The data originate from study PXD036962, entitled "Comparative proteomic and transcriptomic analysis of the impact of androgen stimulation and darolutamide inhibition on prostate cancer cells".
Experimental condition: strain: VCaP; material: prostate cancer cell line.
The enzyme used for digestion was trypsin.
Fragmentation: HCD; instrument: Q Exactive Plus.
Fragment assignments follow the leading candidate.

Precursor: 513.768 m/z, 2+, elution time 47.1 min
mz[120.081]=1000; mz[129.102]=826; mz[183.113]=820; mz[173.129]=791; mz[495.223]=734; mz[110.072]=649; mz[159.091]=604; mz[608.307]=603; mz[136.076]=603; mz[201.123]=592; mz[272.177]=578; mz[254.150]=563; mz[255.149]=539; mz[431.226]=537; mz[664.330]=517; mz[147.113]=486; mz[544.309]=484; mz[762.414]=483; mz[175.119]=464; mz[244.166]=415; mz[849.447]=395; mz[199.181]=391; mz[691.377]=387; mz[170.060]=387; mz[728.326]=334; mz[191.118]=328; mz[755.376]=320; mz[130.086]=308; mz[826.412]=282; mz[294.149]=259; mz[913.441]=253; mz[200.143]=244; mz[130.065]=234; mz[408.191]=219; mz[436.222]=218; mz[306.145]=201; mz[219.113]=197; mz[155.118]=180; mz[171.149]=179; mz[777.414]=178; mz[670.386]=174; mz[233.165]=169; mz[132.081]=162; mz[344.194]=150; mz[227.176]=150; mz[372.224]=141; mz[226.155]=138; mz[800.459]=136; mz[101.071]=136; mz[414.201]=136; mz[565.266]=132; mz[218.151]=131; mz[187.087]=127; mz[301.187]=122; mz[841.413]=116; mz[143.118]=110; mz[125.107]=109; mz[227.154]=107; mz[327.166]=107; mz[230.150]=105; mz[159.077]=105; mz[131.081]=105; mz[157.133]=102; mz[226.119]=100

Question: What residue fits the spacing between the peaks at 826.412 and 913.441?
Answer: It works out to 87.029, which fits serine (S) (residue mass 87.032).

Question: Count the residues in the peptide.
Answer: Number of residues: 9.

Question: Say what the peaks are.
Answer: 147.113 y1, 294.149 y2, 408.191 y3, 495.223 y4, 608.307 y5, 755.376 y6, 826.412 y7, 913.441 y8, 201.123 b2, 129.102 y1-H2O, 130.086 y1-NH3, 230.150 y2-CH4SO, 344.194 y3-CH4SO, 431.226 y4-CH4SO, 544.309 y5-CH4SO, 691.377 y6-CH4SO, 762.414 y7-CH4SO, 849.447 y8-CH4SO, 183.113 b2-H2O, 254.150 b3-H2O, 173.129 a2, 244.166 a3, 306.145 internal-SAF, 120.081 imm F

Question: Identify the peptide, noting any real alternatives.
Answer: LSAFLSNM[+15.9949]K
Chance of being right: 0.99
Probably co-isolated: WLYEAM[+15.9949]AK/2 at m/z 514.25, with 218.151 y2, 436.222 y4, 565.266 y5, 728.326 y6, 841.413 y7